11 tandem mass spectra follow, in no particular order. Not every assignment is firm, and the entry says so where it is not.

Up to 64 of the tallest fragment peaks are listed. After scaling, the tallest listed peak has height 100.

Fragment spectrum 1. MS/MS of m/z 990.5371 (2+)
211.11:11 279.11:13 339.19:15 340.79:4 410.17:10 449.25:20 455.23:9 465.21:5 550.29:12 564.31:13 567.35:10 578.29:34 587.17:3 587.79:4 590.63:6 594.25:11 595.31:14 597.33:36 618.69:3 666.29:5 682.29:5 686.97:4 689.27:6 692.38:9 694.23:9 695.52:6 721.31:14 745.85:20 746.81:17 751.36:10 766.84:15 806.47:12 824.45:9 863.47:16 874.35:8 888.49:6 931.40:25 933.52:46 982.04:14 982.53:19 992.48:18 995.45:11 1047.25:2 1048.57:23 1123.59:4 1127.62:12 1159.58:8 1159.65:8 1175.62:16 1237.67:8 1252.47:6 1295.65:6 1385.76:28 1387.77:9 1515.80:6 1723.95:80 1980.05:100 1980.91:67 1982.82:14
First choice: QQPLQPLQPQPQPQPQK (prob. 90%)
Chemical formula: C88H142N26O26
Monoisotopic mass: 1979.0589 Da
Backbone bonds with an ion: 6 of 16
Measured neutral mass: 1979.060 Da
Peak annotations: y15 1723.95, b8 933.52, y5 597.33, b5-NH3 578.29, y12 1385.76, b4-H2O 449.25, y10 1175.62, precursor-NH3^2 982.04, b5 595.31, int(PLQPQ) 564.31, b6 692.38, b11-H2O 1237.67

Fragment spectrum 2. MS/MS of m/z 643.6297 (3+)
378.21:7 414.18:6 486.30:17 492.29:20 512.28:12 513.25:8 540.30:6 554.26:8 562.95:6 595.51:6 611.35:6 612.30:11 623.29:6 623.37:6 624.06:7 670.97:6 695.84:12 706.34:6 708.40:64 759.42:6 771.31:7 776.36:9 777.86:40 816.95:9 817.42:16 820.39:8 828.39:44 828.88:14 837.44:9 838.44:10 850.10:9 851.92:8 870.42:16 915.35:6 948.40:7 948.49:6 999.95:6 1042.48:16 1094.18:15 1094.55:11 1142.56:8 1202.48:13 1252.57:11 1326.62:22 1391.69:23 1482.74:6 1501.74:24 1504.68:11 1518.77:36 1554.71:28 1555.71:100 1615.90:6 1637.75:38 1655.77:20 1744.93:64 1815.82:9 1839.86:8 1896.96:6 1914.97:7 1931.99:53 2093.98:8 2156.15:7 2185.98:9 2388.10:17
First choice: IC(cam)TPMGQVGDSC(cam)HPLTR (prob. 99%)
Chemical formula: C78H129N25O26S3
Monoisotopic mass: 1927.8703 Da
Backbone bonds with an ion: 8 of 16
Measured neutral mass: 1927.867 Da
Peak annotations: y15^2 828.39, y14^2 777.86, y15-H2O 1637.75, y14 1554.71, y12 1326.62, y15 1655.77, y4 486.30, y7 870.42, y9 1042.48, y11-NH3 1252.57, y16 1815.82, int(PMGQV) 513.25, b7-NH3 771.31, y5 623.37

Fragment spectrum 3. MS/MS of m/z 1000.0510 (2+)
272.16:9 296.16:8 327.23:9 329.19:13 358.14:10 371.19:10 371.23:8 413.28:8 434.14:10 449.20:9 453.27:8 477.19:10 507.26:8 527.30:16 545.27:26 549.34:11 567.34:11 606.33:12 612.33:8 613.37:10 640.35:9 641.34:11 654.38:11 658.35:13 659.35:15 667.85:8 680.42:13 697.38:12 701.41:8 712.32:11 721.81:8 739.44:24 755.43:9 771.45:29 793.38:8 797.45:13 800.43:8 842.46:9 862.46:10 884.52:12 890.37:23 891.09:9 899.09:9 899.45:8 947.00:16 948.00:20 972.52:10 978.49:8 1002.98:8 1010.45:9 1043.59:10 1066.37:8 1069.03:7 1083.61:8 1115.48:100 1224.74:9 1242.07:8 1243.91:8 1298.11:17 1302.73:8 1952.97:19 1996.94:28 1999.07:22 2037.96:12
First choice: VEVLQQVLLDQQVQFGR (prob. 90%)
Chemical formula: C89H147N25O27
Monoisotopic mass: 1998.0898 Da
Backbone bonds with an ion: 4 of 16
Measured neutral mass: 1998.087 Da
Peak annotations: y5 606.33, b6 697.38, y7 862.46, y4 507.26, y11 1302.73

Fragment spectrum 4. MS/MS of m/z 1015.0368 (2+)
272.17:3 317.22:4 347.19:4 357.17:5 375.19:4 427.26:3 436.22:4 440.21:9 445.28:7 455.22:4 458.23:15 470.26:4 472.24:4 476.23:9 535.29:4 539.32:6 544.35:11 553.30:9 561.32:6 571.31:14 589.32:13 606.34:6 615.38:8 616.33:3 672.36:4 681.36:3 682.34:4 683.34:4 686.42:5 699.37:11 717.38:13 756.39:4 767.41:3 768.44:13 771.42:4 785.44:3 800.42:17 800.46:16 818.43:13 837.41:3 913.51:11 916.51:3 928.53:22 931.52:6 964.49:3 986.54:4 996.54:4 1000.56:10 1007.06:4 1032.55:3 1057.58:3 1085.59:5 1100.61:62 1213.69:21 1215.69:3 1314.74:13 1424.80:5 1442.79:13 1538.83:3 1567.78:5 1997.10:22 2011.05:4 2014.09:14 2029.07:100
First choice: KLLETEEEAAFPLGGATPR (prob. 60%)
Measured neutral mass: 2028.059 Da
Peak annotations: precursor 2029.07, y8 768.44, b15-H2O 1567.78, y10 986.54, b14-NH3^2 756.39, y2 272.17, y11 1057.58

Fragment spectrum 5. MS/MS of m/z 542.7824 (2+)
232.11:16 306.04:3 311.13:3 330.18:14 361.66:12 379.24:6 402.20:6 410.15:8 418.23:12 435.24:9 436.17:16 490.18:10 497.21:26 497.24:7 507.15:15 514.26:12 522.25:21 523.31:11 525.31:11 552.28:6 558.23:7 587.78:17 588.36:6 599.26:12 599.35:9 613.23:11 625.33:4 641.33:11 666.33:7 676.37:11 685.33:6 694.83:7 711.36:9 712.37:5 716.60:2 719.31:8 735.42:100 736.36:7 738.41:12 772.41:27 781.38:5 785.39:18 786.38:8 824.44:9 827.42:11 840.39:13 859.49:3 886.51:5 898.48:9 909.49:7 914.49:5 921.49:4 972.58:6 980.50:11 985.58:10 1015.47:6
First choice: WYFVASVGR (prob. 95%)
Chemical formula: C53H73N13O12
Monoisotopic mass: 1083.5502 Da
Backbone bonds with an ion: 4 of 8
Measured neutral mass: 1083.550 Da
Peak annotations: y7 735.42, b3 497.21, y4 418.23, y8 898.48, b6-H2O 736.36, y6 588.36

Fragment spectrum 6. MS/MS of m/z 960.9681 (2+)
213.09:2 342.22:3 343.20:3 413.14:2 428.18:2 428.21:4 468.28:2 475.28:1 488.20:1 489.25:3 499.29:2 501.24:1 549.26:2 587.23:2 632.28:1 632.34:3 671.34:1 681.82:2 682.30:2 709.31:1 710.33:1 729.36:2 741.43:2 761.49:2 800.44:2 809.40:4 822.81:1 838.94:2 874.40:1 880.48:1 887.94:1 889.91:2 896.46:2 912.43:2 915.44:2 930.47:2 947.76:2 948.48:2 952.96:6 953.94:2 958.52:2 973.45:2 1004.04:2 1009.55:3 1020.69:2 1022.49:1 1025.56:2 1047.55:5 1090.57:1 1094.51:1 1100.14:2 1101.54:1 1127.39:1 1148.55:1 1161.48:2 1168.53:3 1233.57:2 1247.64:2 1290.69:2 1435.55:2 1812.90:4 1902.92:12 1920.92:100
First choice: EDKDGSLEVTGQLGDVMK (prob. 90%)
Chemical formula: C79H133N21O32S
Monoisotopic mass: 1919.9146 Da
Backbone bonds with an ion: 6 of 17
Measured neutral mass: 1919.922 Da
Peak annotations: precursor 1920.92, y10 1047.55, y5 549.26, y17^2 896.46, y16^2 838.94, y9 948.48, y9-H2O 930.47, b9 973.45, y17-NH3^2 887.94, b8 874.40, b4 488.20

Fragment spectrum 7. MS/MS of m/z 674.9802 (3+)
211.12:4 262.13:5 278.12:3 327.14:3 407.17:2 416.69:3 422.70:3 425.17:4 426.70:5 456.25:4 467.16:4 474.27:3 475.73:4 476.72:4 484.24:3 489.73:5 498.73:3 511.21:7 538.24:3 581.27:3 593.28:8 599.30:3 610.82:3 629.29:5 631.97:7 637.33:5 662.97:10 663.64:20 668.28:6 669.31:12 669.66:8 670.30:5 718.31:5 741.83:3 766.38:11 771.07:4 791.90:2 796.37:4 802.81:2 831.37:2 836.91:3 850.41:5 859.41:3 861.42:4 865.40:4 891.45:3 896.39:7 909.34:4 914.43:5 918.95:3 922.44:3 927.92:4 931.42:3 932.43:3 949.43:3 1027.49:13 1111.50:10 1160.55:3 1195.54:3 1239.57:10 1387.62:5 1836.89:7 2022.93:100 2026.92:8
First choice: EGHTSVHTFNFEYAVER (prob. 90%)
Chemical formula: C90H127N25O29
Monoisotopic mass: 2021.9232 Da
Backbone bonds with an ion: 8 of 16
Measured neutral mass: 2021.919 Da
Peak annotations: precursor 2022.93, y8 1027.49, precursor-NH3^3 669.31, y6 766.38, b11-H2O 1239.57, b6-H2O 593.28, y16^3 631.97, y15 1836.89, b11^2 629.29, b9-H2O^2 489.73, y5 637.33, y14^2 850.41, b4 425.17, y15^2 918.95, y4 474.27, b9^2 498.73, b8-H2O 831.37, b4-H2O 407.17

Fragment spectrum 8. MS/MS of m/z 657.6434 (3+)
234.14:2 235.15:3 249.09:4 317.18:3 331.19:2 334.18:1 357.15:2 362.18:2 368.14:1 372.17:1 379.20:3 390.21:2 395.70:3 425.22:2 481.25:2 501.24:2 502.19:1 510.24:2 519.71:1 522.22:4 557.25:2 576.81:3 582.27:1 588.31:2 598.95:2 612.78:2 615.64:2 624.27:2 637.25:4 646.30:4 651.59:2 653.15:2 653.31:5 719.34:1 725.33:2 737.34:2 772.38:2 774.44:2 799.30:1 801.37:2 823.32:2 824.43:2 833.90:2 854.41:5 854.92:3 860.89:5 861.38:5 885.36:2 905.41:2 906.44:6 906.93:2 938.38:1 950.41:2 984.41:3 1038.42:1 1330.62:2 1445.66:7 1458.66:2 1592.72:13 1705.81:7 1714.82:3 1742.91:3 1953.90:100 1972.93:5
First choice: QHLFDLTDRDSFFDSK (prob. 90%)
Chemical formula: C88H127N23O29
Monoisotopic mass: 1969.9170 Da
Backbone bonds with an ion: 6 of 15
Measured neutral mass: 1969.908 Da
Peak annotations: y13 1592.72, y14 1705.81, y12 1445.66, b14-NH3^2 860.89, b2-NH3 249.09, b3 379.20, b12-NH3 1458.66, b10-NH3^2 612.78, y11 1330.62, b5-NH3 624.27, y2 234.14, y8^2 501.24, y6-NH3^2 357.15, b3-NH3 362.18

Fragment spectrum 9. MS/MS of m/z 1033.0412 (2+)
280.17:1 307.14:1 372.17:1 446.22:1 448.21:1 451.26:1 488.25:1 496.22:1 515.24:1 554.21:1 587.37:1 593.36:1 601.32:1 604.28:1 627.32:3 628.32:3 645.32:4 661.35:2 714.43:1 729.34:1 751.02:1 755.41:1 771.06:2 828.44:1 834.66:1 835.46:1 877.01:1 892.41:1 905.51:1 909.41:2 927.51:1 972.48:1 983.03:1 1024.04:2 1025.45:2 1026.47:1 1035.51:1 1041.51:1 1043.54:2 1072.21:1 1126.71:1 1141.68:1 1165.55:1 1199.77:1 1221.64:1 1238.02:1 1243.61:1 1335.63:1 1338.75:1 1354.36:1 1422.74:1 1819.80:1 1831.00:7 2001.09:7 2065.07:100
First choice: M(ox)SPLSIVTVLVDKIDMC(cam)K (prob. 90%)
Chemical formula: C89H157N21O28S3
Monoisotopic mass: 2064.0669 Da
Backbone bonds with an ion: 5 of 17
Measured neutral mass: 2064.068 Da
Peak annotations: y16 1831.00, b6 645.32, y7 909.41, y11^2 661.35, y2 307.14

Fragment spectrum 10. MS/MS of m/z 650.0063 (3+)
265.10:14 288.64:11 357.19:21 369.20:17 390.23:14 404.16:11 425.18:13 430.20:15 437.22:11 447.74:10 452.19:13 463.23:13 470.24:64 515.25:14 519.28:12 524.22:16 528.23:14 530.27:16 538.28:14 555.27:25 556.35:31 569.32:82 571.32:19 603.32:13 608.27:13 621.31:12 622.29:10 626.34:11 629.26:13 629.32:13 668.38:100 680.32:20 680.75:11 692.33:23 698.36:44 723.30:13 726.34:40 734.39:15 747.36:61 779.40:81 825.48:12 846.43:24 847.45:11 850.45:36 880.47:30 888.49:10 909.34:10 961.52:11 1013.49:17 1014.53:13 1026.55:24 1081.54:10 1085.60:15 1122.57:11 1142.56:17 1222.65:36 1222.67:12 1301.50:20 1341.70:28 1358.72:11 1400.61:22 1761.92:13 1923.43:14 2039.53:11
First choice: STTWLHPVTGEAVVTGHR (prob. 90%)
Chemical formula: C86H134N26O26
Monoisotopic mass: 1946.9963 Da
Backbone bonds with an ion: 7 of 17
Measured neutral mass: 1946.997 Da
Peak annotations: y6 668.38, y5 569.32, y4 470.24, a6 698.36, b6 726.34, y8-H2O 850.45, y12 1222.65, y16^2 880.47, y13-H2O 1341.70, y10 1026.55, y3 369.20, int(TWLH) 538.28, y12-NH3^2 603.32

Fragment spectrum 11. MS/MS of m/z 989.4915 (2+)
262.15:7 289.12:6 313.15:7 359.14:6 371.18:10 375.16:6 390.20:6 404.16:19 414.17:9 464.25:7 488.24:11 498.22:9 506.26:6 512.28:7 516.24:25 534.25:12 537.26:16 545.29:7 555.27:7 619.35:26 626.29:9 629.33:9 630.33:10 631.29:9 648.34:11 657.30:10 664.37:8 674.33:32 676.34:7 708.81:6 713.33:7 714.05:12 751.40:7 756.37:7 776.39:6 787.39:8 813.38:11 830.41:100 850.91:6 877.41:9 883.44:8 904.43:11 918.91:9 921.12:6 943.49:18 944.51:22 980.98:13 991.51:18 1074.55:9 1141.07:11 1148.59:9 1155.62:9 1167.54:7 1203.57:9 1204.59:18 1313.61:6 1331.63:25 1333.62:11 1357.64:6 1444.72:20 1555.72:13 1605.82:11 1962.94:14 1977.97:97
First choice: GFLSELQEMLGVHFENK (prob. 99%)
Chemical formula: C89H136N22O27S
Monoisotopic mass: 1976.9666 Da
Backbone bonds with an ion: 10 of 16
Measured neutral mass: 1976.968 Da
Peak annotations: y7 830.41, precursor 1977.97, y5 674.33, y11 1331.63, b5-H2O 516.24, y12 1444.72, y8 943.49, y4 537.26, precursor-NH3^2 980.98, b5 534.25, y7-NH3 813.38, b8 904.43, y5-NH3 657.30, y9 1074.55, b6-H2O 629.33, y10 1203.57, y13^2 787.39, y6-NH3 756.37, y11-H2O 1313.61, a5 506.26, y3 390.20, b15-NH3^2 850.91

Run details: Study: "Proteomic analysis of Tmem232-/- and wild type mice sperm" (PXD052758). The specimen is from Mus musculus. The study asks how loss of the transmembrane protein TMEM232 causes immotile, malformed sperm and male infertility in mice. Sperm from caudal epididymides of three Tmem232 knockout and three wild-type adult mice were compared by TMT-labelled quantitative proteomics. Proteolysis was carried out with trypsin. For these measurements the instrument was timsTOF Pro. Peaks come from MaxQuant's processed lists, in which most multiply charged fragments are given as 1+.